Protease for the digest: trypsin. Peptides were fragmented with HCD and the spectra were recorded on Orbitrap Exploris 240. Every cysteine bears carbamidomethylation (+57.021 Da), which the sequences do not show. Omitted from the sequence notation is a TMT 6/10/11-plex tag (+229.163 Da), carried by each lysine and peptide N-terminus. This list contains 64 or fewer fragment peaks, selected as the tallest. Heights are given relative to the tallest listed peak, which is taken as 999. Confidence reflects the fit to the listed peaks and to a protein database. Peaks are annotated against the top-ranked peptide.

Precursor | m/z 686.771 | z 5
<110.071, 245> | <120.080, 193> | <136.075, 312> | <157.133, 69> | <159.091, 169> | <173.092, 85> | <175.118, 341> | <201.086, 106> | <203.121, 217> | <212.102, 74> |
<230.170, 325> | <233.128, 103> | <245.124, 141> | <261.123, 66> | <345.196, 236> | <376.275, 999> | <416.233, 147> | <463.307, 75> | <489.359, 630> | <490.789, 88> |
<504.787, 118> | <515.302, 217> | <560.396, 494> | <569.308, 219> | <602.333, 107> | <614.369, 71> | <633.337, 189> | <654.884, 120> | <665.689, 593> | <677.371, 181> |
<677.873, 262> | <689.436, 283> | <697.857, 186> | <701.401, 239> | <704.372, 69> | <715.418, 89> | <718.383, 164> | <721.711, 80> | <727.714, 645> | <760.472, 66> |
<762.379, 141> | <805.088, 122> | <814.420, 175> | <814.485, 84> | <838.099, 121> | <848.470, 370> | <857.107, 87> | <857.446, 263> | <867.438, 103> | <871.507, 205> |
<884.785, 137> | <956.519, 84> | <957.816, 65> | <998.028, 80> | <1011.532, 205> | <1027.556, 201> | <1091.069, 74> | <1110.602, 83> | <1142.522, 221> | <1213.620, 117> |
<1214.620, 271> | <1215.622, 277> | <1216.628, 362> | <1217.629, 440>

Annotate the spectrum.
y1 +K (376.275), y2 +I (489.359), y3 +A (560.396), y4 +E (689.436), y5 +A (760.472), b3 +GVE (515.302), b4 +V (614.369), b5 +T (715.418), b6 +V (814.485), b7 +G (871.507), b8 2+ +H (504.787), b9 2+ +E (569.308), b10 2+ +Q (633.337), b11 2+ +E (697.857), b12 2+ +E (762.379), b15 2+ +GGK (998.028), b15 3+ (665.689), b16 2+ +W (1091.069), b16 3+ (727.714), b18 3+ +PY (814.420), b19 3+ +A (838.099), b20 3+ +G (857.107), internal-TA (173.092), internal-AE (201.086), internal-PY-CO (233.128), internal-PY (261.123), immonium H (110.071), immonium Y (136.075), immonium W (159.091), cleaved tag (230.170)

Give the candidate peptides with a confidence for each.
GVEVTVGHEQEEGGKWPYAGTAEAIK
Match probability: 98%
Another precursor seems to contribute: DAVSVFYVSR, charge 2, m/z 686.38; its peaks: y1 (175.118), b2 (416.233), b4 (602.333), b5 (701.401), b6 (848.470), y7 (857.446), y8 (956.519), b7 (1011.532), y9 (1027.556), b8 (1110.602)